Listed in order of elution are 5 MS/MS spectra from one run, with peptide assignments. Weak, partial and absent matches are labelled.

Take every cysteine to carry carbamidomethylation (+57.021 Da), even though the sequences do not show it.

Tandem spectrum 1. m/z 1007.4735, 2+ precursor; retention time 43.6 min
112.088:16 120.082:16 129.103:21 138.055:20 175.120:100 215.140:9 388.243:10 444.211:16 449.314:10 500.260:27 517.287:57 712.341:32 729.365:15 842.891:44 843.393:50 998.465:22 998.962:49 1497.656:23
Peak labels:
ion	m/z
y(1)	175.12
y(3)	388.24
y(4)	517.29
y(6)	729.37
y(14)++	842.89
b(2)	215.14
b(4)	444.21
b(13)	1497.66
y(4)-NH3	500.26
y(6)-NH3	712.34
precursor-H2O++	998.47
precursor-NH3++	998.96
imm R-NH3	112.09
imm F	120.08
y(14)++ 13C	843.39
Sequence: ITDNMFCAGFKPDEGRR
Certainty: highly likely, 90%
Next best: -

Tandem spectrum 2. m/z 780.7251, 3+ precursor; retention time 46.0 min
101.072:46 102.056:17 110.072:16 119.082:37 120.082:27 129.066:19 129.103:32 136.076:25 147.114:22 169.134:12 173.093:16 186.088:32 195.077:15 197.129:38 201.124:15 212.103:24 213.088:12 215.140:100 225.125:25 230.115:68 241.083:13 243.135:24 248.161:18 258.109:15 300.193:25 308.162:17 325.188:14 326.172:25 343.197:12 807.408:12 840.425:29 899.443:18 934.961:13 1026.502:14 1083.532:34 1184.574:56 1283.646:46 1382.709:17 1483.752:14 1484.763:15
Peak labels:
ion	m/z
y(1)	147.11
y(2)	248.16
y(7)	840.43
y(8)	1026.50
y(9)	1083.53
y(10)	1184.57
y(11)	1283.65
y(12)	1382.71
y(13)	1483.75
y(16)++	899.44
y(17)++	934.96
b(2)	243.14
y(1)-H2O	129.10
b(2)-H2O	225.13
b(3)-H2O	326.17
a(1)	102.06
a(2)	215.14
internal AG	129.07
internal GQ	186.09
internal TV	201.12
internal TQ-H2O	212.10
internal TQ	230.12
internal QE	258.11
internal TVV	300.19
internal LTQ-H2O	325.19
internal LTQ	343.20
imm Q	101.07
imm Y	136.08
y(13) 13C	1484.76
Sequence: ELTQAGQETVVTGWGYRSETK
Certainty: almost certain, 99%
Next best: -

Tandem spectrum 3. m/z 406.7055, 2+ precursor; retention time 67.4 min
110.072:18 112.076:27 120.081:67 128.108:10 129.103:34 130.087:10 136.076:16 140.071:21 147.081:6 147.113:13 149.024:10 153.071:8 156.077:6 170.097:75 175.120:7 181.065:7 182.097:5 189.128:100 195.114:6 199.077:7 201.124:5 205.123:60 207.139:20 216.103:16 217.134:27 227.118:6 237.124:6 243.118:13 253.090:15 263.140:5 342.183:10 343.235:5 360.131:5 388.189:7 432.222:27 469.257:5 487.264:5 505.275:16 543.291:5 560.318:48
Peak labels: no assignments
Sequence: not identified

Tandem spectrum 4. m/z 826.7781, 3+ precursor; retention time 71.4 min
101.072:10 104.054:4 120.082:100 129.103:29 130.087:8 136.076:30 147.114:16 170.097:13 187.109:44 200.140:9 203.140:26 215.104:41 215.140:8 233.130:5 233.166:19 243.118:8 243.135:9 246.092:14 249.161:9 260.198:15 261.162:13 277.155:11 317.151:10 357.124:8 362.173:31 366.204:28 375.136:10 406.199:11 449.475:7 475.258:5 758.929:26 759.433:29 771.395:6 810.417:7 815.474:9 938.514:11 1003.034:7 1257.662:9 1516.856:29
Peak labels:
ion	m/z
y(1)	147.11
y(2)	260.20
y(7)	815.47
y(13)	1516.86
y(13)++	758.93
b(2)	215.10
b(3)	362.17
b(4)	475.26
y(1)-H2O	129.10
y(1)-NH3	130.09
a(2)	187.11
internal LE-CO	215.14
internal FL-CO	233.17
internal LE	243.14
internal MN	246.09
internal FL	261.16
internal EMN-H2O	357.12
internal EMN	375.14
imm Q	101.07
imm M	104.05
imm F	120.08
imm Y	136.08
y(13)++ 13C	759.43
Sequence: DVFLEMNIPYSVVRGEQIQLK
Certainty: highly likely, 90%
Next best: -

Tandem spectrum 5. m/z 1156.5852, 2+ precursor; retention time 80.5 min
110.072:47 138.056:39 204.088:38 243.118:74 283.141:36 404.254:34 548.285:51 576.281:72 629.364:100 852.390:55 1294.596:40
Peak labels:
ion	m/z
y(4)	404.25
y(6)	629.36
b(5)	576.28
b(7)	852.39
b(11)	1294.60
a(5)	548.29
internal PQG	283.14
imm H	110.07
Sequence: [Gln->pyro-Glu]-QLVDHFEIDVDIFEPQGISK
Certainty: highly likely, 90%
Next best: -

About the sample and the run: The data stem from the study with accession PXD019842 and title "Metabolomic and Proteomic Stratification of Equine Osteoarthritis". This sample is of Equus caballus origin. The protein sample was treated with trypsin for digestion. The instrument was Q Exactive.